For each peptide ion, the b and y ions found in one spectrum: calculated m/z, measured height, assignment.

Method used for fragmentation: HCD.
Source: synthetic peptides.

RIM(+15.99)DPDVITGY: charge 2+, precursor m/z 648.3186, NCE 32
(843.403, 100%) (b7) / (744.334, 83%) (b6) / (182.081, 47%) (y1) / (956.487, 39%) (b8) /
(239.103, 37%) (y2) / (532.255, 34%) (b4) / (340.150, 20%) (y3) / (529.271, 7%) (b9 2+) /
(1057.535, 7%) (b9) / (372.671, 6%) (b6 2+) / (1114.556, 6%) (b10) / (417.228, 3%) (b3) /
(422.205, 3%) (b7 2+) / (453.234, 2%) (y4) / (629.308, 2%) (b5) / (315.157, 1%) (b5 2+)

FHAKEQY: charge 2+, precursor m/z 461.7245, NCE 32
(285.135, 100%) (b2) / (388.190, 80%) (y6 2+) / (182.081, 78%) (y1) / (638.314, 49%) (y5) /
(356.172, 24%) (b3) / (567.277, 15%) (y4) / (775.373, 10%) (y6) / (310.140, 8%) (y2) /
(613.309, 8%) (b5) / (307.158, 6%) (b5 2+) / (741.368, 6%) (b6) / (484.267, 5%) (b4)

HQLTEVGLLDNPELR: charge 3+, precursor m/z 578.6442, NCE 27
(743.368, 100%) (y6) / (765.389, 89%) (b7) / (878.473, 61%) (b8) / (856.452, 52%) (y7) /
(514.298, 50%) (y4) / (628.341, 44%) (y5) / (609.299, 30%) (b5) / (383.198, 19%) (b7 2+) /
(708.367, 17%) (b6) / (1026.558, 11%) (y9) / (257.653, 10%) (y4 2+) / (288.203, 10%) (y2) /
(428.730, 9%) (y7 2+) / (439.740, 8%) (b8 2+) / (354.687, 7%) (b6 2+) / (175.119, 6%) (y1) /
(266.125, 6%) (b2) / (314.674, 5%) (y5 2+) / (969.536, 5%) (y8) / (417.246, 4%) (y3) /
(1106.584, 4%) (b10) / (379.209, 3%) (b3) / (480.257, 3%) (b4) / (485.272, 3%) (y8 2+) /
(496.282, 3%) (b9 2+) / (991.557, 2%) (b9)

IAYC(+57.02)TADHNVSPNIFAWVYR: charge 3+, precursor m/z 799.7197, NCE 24
(841.436, 100%) (y6) / (583.311, 99%) (y9 2+) / (1165.615, 72%) (y9) / (1232.536, 63%) (b11) /
(694.367, 55%) (y5) / (1107.015, 48%) (y18 2+) / (623.330, 42%) (y4) / (185.128, 29%) (b2) /
(1145.504, 27%) (b10) / (573.256, 26%) (b10 2+) / (778.862, 26%) (b14 2+) / (616.772, 24%) (b11 2+) /
(722.320, 24%) (b13 2+) / (626.827, 23%) (y10 2+) / (1025.484, 23%) (y17 2+) / (1252.647, 23%) (y10) /
(1142.534, 22%) (y19 2+) / (954.520, 19%) (y7) / (523.722, 17%) (b9 2+) / (945.468, 17%) (y16 2+) /
(437.251, 15%) (y3) / (1068.562, 14%) (y8) / (1046.436, 12%) (b9) / (338.182, 10%) (y2) /
(348.192, 7%) (b3) / (1443.632, 7%) (b13) / (665.298, 6%) (b12 2+) / (852.396, 6%) (b15 2+) /
(887.914, 6%) (b16 2+) / (175.119, 5%) (y1) / (801.912, 4%) (y13 2+) / (894.944, 4%) (y15 2+) /
(421.221, 3%) (y6 2+) / (508.222, 3%) (b4) / (1556.716, 3%) (b14) / (466.700, 2%) (b8 2+) /
(477.763, 2%) (y7 2+) / (795.334, 2%) (b7) / (859.426, 2%) (y14 2+) / (932.393, 2%) (b8) /
(1351.716, 2%) (y11) / (312.169, 1%) (y4 2+) / (1465.759, 1%) (y12)

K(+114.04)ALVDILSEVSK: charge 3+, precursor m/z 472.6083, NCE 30
(549.288, 100%) (y5) / (641.362, 63%) (b5) / (754.446, 62%) (b6) / (662.372, 53%) (y6) /
(427.266, 30%) (b3) / (234.145, 21%) (y2) / (333.213, 17%) (y3) / (147.113, 11%) (y1) /
(890.483, 11%) (y8) / (462.256, 10%) (y4) / (526.335, 10%) (b4) / (314.182, 8%) (b2) /
(775.456, 7%) (y7) / (331.690, 5%) (y6 2+) / (542.306, 2%) (b9 2+)

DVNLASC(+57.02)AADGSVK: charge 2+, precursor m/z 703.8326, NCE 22
(894.399, 100%) (y9) / (965.436, 94%) (y10) / (329.146, 71%) (b3) / (442.230, 51%) (b4) /
(513.267, 37%) (b5) / (596.785, 35%) (y12 2+) / (807.367, 26%) (y8) / (1078.520, 17%) (y11) /
(215.103, 16%) (b2) / (647.336, 13%) (y7) / (576.299, 11%) (y6) / (505.262, 10%) (y5) /
(1192.563, 10%) (y12) / (600.299, 9%) (b6) / (390.235, 8%) (y4) / (147.113, 6%) (y1) /
(246.181, 4%) (y2) / (333.213, 3%) (y3) / (831.367, 3%) (b8) / (902.404, 3%) (b9) /
(539.763, 2%) (y11 2+) / (760.329, 2%) (b7) / (1017.431, 2%) (b10)

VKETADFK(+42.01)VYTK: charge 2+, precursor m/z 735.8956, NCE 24
(1243.620, 100%) (y10) / (686.361, 55%) (y11 2+) / (1114.578, 49%) (y9) / (228.171, 31%) (b2) /
(942.493, 23%) (y7) / (1013.530, 22%) (y8) / (357.213, 21%) (b3) / (827.466, 18%) (y6) /
(411.224, 16%) (y3) / (248.160, 10%) (y2) / (529.298, 10%) (b5) / (644.325, 10%) (b6) /
(1060.567, 10%) (b9) / (961.499, 7%) (b8) / (1223.631, 7%) (b10) / (147.113, 6%) (y1) /
(510.292, 6%) (y4) / (680.398, 6%) (y5) / (791.393, 5%) (b7) / (1324.678, 5%) (b11) /
(662.843, 4%) (b11 2+) / (458.261, 2%) (b4) / (530.787, 1%) (b9 2+)

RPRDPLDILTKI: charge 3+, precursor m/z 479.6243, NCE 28
(589.338, 100%) (b10 2+) / (263.148, 92%) (b4 2+) / (538.814, 81%) (b9 2+) / (653.385, 71%) (b11 2+) /
(425.730, 66%) (b7 2+) / (482.272, 35%) (b8 2+) / (132.102, 19%) (y1) / (260.197, 17%) (y2) /
(912.576, 17%) (y8) / (525.289, 11%) (b4) / (587.413, 6%) (y5) / (361.245, 5%) (y3) /
(702.440, 3%) (y6) / (254.161, 2%) (b2) / (640.882, 2%) (y11 2+) / (850.453, 2%) (b7) /
(205.635, 1%) (b3 2+) / (368.217, 1%) (b6 2+) / (1076.621, 1%) (b9)